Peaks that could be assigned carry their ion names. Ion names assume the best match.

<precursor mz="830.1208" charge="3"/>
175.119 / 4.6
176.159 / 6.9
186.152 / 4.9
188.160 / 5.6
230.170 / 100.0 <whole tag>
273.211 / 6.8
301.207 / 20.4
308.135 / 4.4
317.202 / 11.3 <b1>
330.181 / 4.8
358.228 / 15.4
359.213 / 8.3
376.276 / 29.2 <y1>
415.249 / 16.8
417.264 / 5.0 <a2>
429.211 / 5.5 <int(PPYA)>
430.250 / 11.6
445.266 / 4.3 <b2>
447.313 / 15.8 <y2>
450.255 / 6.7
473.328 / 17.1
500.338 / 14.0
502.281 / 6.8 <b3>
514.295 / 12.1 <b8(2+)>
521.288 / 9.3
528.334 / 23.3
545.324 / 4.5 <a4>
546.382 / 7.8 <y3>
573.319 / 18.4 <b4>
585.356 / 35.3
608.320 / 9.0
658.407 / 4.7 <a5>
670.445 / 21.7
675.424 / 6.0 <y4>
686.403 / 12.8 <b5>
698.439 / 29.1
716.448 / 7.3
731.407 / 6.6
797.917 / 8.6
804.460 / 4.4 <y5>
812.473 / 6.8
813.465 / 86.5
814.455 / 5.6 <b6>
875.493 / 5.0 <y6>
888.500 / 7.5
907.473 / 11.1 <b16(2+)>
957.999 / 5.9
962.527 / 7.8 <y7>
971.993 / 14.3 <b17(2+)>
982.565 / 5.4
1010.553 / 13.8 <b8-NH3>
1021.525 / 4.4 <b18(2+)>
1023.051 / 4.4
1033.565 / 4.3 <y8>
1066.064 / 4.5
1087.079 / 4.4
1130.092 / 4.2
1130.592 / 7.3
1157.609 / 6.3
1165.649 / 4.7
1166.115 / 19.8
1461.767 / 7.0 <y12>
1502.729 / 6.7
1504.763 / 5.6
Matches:
- [TMT6plex]-SQGAIQGRPPYAASAEEVAK[TMT6plex] | 99%
Calculated monoisotopic mass: 2487.3487 Da; Mass error: -3.3 ppm; Share of listed intensity explained: 40%; Bonds covered: 15 of 19; Organism: Mus musculus; Measured neutral mass: 2487.341 Da; Order not fixed by the main ion series: G7-R8, P9-A12

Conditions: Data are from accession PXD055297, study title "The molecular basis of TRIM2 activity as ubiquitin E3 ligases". Species listed for the study: Homo sapiens and Mus musculus. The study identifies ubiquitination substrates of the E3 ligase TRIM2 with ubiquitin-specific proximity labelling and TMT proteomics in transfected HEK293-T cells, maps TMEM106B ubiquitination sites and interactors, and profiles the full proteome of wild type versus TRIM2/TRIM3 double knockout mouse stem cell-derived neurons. Conditions of this sample: method: TMT isobaric labelling, high pH reversed-phase fractionation, nanoLC-MS/MS DDA; fraction: fraction 10. The enzyme used for digestion was trypsin. How were the ions fragmented? By HCD.